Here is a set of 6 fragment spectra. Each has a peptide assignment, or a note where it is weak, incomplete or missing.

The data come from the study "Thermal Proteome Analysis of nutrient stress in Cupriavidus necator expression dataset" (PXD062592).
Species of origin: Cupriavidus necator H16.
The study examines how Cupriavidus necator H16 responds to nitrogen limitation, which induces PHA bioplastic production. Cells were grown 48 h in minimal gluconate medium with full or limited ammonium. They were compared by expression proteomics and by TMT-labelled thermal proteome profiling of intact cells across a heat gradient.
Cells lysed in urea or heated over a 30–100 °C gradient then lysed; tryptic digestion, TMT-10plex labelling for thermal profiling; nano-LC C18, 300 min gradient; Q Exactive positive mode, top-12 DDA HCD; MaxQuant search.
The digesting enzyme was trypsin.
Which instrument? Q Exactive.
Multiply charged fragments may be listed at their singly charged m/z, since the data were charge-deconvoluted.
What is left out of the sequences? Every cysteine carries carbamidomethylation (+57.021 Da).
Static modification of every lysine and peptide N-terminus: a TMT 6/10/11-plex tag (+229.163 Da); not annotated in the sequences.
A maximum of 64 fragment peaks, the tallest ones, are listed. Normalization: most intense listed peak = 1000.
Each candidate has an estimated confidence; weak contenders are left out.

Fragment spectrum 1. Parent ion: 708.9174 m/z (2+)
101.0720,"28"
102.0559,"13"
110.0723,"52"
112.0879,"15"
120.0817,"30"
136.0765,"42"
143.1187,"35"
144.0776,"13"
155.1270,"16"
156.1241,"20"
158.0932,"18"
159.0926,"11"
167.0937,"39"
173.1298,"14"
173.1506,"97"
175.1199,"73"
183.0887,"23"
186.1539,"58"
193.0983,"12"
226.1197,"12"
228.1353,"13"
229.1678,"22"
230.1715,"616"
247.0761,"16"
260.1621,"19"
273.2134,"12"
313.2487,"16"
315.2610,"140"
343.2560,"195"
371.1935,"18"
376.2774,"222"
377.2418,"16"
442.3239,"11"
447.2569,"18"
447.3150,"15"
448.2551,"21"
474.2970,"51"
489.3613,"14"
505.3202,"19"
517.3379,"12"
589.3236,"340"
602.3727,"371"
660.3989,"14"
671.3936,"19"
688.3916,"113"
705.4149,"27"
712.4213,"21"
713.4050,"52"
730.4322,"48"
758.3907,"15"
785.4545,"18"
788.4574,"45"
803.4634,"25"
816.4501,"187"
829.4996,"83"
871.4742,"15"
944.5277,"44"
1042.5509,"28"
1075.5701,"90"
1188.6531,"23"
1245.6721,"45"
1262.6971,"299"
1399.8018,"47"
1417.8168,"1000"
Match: not identified

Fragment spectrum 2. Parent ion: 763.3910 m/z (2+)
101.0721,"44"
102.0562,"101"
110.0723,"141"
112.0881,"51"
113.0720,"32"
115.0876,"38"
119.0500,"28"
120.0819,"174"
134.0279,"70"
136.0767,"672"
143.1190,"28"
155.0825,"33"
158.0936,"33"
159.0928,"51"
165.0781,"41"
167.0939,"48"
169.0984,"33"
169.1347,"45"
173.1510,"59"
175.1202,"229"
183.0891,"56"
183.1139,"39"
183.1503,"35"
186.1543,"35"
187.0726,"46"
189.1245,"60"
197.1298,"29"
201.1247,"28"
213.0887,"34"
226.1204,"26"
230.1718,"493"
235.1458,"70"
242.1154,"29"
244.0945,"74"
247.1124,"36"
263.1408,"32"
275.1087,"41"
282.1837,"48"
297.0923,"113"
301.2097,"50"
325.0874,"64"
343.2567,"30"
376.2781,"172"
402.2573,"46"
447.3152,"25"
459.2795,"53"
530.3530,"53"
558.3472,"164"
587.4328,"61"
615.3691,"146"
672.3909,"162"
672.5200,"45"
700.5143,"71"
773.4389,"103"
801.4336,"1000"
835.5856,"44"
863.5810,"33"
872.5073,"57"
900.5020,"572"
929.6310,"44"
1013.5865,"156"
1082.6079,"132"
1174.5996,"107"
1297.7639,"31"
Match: none found

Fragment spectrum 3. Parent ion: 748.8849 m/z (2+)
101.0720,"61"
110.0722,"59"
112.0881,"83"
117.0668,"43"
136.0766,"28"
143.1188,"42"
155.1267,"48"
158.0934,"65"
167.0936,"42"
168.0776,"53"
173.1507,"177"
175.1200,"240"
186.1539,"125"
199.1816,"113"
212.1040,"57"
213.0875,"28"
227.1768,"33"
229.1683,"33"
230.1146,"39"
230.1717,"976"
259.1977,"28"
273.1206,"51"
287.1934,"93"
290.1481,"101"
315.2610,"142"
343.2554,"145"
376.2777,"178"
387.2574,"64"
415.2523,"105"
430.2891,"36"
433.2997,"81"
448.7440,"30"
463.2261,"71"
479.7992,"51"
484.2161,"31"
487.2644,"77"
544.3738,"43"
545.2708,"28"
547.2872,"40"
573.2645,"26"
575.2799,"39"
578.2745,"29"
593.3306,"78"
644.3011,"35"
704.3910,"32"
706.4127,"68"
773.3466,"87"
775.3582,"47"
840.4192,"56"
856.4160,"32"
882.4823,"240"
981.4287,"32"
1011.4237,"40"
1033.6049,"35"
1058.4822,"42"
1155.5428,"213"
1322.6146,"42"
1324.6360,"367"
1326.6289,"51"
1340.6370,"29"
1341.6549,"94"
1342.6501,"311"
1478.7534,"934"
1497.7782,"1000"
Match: unknown

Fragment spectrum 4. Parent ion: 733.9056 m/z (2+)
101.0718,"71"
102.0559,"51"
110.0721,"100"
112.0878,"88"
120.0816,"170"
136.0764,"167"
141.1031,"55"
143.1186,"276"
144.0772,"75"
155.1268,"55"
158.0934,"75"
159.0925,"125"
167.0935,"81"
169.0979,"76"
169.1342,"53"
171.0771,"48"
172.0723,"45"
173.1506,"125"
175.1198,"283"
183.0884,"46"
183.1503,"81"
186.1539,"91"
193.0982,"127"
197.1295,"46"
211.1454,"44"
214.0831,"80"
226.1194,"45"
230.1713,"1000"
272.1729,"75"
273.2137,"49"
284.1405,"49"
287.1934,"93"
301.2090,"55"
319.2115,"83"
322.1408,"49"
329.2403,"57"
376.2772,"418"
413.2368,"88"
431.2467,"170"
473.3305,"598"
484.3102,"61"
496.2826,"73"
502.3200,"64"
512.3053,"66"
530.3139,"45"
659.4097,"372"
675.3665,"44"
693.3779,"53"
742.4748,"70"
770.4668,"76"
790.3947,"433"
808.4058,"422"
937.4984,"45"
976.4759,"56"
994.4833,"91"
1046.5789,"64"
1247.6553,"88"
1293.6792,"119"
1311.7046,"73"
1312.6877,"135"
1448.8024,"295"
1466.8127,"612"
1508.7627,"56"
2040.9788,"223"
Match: none found

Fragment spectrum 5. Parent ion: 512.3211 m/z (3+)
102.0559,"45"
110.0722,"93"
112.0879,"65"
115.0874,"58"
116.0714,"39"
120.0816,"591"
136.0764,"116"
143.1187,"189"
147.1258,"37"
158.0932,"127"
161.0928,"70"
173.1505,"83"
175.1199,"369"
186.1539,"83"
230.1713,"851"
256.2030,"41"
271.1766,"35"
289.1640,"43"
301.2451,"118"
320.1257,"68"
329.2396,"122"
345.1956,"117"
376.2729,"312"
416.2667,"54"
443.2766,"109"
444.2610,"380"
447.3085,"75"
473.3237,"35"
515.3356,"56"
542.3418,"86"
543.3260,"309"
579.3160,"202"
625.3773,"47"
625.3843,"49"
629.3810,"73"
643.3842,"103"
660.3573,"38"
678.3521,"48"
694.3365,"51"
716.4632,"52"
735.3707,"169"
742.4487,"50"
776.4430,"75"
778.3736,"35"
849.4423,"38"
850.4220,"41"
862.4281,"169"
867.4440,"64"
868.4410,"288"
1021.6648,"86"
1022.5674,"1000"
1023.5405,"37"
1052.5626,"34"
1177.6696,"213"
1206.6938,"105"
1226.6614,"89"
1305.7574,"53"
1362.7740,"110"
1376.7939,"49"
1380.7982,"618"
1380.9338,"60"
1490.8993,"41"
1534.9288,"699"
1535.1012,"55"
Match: not identified

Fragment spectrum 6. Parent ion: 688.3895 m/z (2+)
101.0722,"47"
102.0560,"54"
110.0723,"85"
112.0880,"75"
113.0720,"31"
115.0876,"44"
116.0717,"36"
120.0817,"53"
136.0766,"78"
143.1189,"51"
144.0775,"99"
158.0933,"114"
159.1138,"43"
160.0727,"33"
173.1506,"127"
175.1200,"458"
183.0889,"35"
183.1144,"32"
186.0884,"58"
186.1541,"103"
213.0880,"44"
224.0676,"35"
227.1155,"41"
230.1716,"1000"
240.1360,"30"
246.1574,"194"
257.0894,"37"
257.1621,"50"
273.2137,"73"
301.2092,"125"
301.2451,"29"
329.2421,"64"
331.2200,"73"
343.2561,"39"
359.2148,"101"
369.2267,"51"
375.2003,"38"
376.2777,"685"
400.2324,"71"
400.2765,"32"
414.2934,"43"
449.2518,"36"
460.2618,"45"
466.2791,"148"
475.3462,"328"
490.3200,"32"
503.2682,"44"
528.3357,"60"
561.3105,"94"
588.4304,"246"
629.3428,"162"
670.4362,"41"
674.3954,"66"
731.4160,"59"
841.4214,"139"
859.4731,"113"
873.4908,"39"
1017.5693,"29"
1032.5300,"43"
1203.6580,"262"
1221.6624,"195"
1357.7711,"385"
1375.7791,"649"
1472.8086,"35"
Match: unassigned